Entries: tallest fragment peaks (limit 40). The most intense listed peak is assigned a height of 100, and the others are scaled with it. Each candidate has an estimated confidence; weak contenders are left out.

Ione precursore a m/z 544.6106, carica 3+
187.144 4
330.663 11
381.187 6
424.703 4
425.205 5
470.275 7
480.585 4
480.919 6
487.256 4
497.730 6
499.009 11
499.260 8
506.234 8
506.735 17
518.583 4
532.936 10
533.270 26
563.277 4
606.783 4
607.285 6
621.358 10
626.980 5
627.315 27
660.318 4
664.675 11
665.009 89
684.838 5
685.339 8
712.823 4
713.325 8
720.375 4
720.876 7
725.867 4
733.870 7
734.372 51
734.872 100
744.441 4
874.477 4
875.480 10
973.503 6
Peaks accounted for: b6++ = 330.663 | b7++ = 381.187 | b8++ = 424.703 | b9++ = 506.234 | y5+ = 621.358 | b6+ = 660.318 | b13++ = 733.870
Call: THHNAVTSYLKDVF
How sure: 0.80
Measured neutral mass: 1630.810 Da

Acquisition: The proteins underwent trypsin digestion. Spectra were recorded on LTQ Orbitrap using CID fragmentation.